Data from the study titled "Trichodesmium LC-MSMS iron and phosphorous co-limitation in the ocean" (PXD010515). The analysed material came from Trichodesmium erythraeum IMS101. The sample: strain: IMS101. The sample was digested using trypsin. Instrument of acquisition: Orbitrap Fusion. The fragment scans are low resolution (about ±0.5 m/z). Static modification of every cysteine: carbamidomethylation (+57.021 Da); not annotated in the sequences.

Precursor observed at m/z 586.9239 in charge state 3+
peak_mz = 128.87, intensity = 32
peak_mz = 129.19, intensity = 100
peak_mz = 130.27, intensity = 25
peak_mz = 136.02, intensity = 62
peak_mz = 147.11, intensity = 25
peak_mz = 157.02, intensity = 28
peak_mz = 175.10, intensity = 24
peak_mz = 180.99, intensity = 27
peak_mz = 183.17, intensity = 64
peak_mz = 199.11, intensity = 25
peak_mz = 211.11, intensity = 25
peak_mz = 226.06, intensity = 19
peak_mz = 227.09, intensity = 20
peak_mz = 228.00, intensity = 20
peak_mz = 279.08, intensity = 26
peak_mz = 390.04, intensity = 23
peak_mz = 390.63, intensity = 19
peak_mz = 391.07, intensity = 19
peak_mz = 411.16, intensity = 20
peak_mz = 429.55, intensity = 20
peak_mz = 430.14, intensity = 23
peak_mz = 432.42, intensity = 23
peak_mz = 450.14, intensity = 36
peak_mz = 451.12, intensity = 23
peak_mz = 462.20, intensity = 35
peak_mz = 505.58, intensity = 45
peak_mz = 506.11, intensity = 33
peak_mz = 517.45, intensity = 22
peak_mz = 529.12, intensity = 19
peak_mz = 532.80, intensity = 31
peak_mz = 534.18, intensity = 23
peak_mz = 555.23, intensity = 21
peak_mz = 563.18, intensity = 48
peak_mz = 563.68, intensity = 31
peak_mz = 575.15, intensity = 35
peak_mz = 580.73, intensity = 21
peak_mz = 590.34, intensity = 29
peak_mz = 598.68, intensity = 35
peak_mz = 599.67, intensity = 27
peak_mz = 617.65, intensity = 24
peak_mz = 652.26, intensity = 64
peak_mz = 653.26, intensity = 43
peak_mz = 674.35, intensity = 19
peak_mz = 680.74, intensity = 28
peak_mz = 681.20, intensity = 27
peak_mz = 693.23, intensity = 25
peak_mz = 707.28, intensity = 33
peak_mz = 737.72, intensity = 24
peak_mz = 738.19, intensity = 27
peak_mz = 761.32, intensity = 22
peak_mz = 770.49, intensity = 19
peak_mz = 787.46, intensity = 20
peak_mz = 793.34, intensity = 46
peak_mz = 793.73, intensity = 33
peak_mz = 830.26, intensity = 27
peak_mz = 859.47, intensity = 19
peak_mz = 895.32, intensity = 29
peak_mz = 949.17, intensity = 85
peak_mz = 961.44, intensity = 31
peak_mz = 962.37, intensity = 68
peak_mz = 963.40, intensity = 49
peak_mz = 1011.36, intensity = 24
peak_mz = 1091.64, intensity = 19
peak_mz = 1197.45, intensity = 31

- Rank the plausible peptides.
  GVQDYADDDKSDQFR
Match probability: 0.99
Competing matches: none found

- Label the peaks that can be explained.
  a2 129.19; imm(Y) 136.02; b2 157.02; y1 175.10; y6++ 390.63; y3 450.14; y8++ 505.58; y9++ 563.68; y10++ 598.68; y5 652.26; y11++ 680.74; y12++ 738.19; y7 895.32

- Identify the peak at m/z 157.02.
  Ion: b2. m/z: 157.02. Corresponds to the first 2 residues (GV), charge 1+.